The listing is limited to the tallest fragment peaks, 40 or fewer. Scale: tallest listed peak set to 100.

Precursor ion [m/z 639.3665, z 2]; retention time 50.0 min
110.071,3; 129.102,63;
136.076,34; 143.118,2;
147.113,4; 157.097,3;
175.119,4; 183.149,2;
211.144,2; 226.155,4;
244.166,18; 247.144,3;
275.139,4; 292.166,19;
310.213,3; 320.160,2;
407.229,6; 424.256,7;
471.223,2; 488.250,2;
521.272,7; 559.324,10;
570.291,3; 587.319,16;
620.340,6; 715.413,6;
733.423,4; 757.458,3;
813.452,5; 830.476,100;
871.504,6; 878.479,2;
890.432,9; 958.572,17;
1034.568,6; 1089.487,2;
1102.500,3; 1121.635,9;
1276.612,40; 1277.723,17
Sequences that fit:
1. GVYKPLVNYPK (prob. 0.99)
PTMs: none
Mass error: +0.4 ppm
Backbone bonds with an ion: 9 of 10
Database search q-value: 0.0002
Cleavage: one end was not made by the enzyme
Order not fixed by the main ion series: G1-V2
Marked peaks: 129.102: a2 | 136.076: Y immonium | 147.113: y1 | 157.097: b2 | 183.149: internal PL-28 | 211.144: internal PL | 226.155: y2-18 | 244.166: y2 | 292.166: a3 | 310.213: internal PLV | 320.160: b3 | 407.229: y3 | 424.256: internal PLVN | 521.272: y4 | 587.319: internal PLVNY | 620.340: y5 | 733.423: y6 | 757.458: b7 | 813.452: y7-17 | 830.476: y7 | 871.504: b8 | 958.572: y8 | 1034.568: b9 | 1121.635: y9 | 1277.723: precursor

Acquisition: Protease: trypsin. Run on Orbitrap Exploris 480.